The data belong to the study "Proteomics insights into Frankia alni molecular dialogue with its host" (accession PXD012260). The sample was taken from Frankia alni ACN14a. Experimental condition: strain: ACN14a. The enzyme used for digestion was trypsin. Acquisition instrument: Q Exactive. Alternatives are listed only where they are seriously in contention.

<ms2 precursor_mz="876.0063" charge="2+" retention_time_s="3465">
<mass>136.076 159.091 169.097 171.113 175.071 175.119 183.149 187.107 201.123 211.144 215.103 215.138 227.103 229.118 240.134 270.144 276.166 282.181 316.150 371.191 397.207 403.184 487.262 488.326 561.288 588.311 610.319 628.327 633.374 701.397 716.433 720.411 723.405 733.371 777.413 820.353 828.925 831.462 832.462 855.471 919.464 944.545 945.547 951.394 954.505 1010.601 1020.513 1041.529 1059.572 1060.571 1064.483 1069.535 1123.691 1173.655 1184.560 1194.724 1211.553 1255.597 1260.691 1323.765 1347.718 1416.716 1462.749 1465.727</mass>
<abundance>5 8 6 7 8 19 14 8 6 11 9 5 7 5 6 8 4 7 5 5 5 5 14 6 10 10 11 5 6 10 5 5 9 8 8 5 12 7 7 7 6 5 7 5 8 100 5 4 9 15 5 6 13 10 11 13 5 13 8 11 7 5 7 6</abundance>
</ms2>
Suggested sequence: GTVGLEALPLVLTPGASR
ID confidence: 90%
Modified residues: none | Elemental formula: C78H135N21O24 | Calculated mass: 1749.9989 Da | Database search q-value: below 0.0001 | Source protein: Cytochrome P450 (FRAAL3363, Q0RKF1) | Species: Frankia alni
Identified fragments: 175.12 -> y1+, 240.13 -> b3-H2O+, 282.18 -> ALP internal, 371.19 -> GLEA internal, 487.26 -> y5+, 588.31 -> y6+, 610.32 -> b7-H2O+, 628.33 -> b7+, 701.40 -> y7+, 723.41 -> b8-H2O+, 1010.60 -> y10+, 1123.69 -> y11+, 1194.72 -> y12+, 1323.77 -> y13+
Probable second peptide in the scan: SSLDSSLDLDLDLVTR (2+, m/z 874.95): 175.07 -> b2+, 276.17 -> y2+, 403.18 -> b4+, 716.43 -> y6+, 831.46 -> y7+, 944.55 -> y8+, 1059.57 -> y9+